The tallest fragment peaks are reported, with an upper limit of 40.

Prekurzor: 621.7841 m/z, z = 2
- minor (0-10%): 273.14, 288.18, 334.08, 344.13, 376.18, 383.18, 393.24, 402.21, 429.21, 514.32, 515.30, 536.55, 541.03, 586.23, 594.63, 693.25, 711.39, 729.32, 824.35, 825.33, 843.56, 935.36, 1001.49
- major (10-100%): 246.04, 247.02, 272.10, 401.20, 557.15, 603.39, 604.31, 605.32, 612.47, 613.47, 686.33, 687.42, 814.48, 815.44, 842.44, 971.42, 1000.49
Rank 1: (+42.01)-EAGEQGDIEPR
Confidence: 85%
Next best: something unlisted, probability 15%
Modified residues: acetylation on the N-terminus
Elemental formula: C50H79N15O22
Error: +1.0 ppm
Intensity explained: 46%
Cleavages seen: 7 of 10
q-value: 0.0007
Neutral mass: 1241.554 Da
Residues whose order the peaks leave open: G3-E4, G6-D7, P10-R11
Explained peaks: y3 at 401.20; y4 at 514.32; y6 at 686.33; y7 at 814.48; y9 at 1000.49; y10 2+ at 536.55; b4 at 429.21; b5 at 557.15; b7 at 729.32; b8 at 842.44; b9 at 971.42; y3-H2O at 383.18; b7-H2O at 711.39; b8-H2O at 824.35; a6 at 586.23; a3 or y2 at 272.10; y3 isotope at 402.21; y6 isotope at 687.42; y7 isotope at 815.44; b8 isotope at 843.56; y9 isotope at 1001.49

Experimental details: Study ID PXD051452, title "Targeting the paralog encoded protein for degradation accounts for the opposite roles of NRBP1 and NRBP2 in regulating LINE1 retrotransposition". The specimen is from Homo sapiens. Conditions of this sample: strain: MCF-7; material: cells; extract: immunoprecipitate, in-gel trypsin digest. The proteins were cleaved with trypsin. Fragment m/z values are accurate only to about 0.5.